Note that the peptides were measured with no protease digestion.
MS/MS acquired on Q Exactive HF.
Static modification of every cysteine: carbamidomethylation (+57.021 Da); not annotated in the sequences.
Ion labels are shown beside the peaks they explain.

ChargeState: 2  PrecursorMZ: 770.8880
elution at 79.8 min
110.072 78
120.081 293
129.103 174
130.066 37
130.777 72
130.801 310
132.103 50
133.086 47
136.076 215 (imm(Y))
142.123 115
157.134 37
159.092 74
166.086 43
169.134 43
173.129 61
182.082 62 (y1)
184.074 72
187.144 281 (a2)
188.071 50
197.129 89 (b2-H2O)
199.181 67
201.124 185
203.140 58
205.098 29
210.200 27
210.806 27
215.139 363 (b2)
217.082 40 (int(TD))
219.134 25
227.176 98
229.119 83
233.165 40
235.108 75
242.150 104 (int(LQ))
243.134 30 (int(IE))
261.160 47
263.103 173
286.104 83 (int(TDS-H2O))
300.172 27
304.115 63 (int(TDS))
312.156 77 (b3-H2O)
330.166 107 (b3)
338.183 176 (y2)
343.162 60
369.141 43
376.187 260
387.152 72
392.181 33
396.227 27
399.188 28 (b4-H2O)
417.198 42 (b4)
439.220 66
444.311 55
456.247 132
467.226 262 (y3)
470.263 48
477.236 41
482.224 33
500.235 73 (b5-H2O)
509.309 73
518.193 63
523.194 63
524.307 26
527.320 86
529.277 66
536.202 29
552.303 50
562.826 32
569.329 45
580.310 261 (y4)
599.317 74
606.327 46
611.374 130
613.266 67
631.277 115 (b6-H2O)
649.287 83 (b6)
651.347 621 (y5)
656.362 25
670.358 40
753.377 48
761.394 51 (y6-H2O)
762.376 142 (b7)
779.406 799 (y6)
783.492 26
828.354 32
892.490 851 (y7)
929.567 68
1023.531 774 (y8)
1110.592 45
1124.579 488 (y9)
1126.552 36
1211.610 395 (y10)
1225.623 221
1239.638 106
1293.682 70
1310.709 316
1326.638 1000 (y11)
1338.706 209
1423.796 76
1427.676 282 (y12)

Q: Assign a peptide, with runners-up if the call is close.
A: ITDSTMLQAIERY (very high, 99%)

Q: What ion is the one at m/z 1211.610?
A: The signal at m/z 1211.610 corresponds to y10, namely the last 10 residues (STMLQAIERY), charge 1+.

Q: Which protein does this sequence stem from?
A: Coatomer subunit gamma-1 (COPG1, Q9Y678), residues 131 to 143.

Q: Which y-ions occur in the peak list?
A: y1, y2, y3, y4, y5, y6, y7, y8, y9, y10, y11 and y12.